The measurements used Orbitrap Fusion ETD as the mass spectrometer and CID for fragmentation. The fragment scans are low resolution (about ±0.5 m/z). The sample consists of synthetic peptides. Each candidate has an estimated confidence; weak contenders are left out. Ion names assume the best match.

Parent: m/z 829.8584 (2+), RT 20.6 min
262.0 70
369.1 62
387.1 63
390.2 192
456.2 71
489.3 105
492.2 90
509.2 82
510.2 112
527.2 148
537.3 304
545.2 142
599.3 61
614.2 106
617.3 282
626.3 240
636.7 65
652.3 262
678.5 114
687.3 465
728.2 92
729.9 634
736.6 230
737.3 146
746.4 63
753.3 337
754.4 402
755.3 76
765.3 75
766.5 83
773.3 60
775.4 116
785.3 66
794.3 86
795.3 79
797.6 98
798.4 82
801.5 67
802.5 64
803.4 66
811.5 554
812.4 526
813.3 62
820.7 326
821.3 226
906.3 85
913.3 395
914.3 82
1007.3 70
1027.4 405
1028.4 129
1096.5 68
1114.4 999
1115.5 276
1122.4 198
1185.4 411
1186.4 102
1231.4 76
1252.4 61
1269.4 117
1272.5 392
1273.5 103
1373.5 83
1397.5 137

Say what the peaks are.
- 262.0: y2 +SR
- 390.2: y3 +Q
- 537.3: y4 +F
- 652.3: y5 +D
- 753.3: y6 +T
- 913.3: y7 +C[Carbamidomethyl]
- 1027.4: y8 +N
- 1114.4: y9 +S
- 1185.4: y10 +A
- 1272.5: y11 +S
- 636.7: y11 2+
- 1373.5: y12 +T
- 687.3: y12 2+
- 737.3: y13 2+ +V
- 801.5: y14 2+ +E
- 387.1: b4
- 545.2: b6 +SA
- 746.4: b8 +SN
- 906.3: b9 +C[Carbamidomethyl]
- 1007.3: b10 +T
- 1122.4: b11 +D
- 1269.4: b12 +F
- 1397.5: b13 +Q
- 1096.5: y9-H2O
- 678.5: y12-H2O 2+
- 369.1: b4-H2O
- 456.2: b5-H2O
- 527.2: b6-H2O
- 614.2: b7-H2O
- 728.2: b8-H2O
- 1252.4: b12-NH3
- 820.7: prec-H2O 2+
- 914.3: y7 iso1
- 1028.4: y8 iso1
- 1115.5: y9 iso1
- 1186.4: y10 iso1
- 1273.5: y11 iso1

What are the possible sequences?
GEVTSASNC[Carbamidomethyl]TDFQSR
Reliability: 99%

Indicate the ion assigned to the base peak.
The ion y9 gives the peak at m/z 1114.4; it corresponds to the last 9 residues (SNCTDFQSR), charge 1+.

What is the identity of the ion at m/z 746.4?
m/z 746.4: b8, the first 8 residues (GEVTSASN), charge 1+.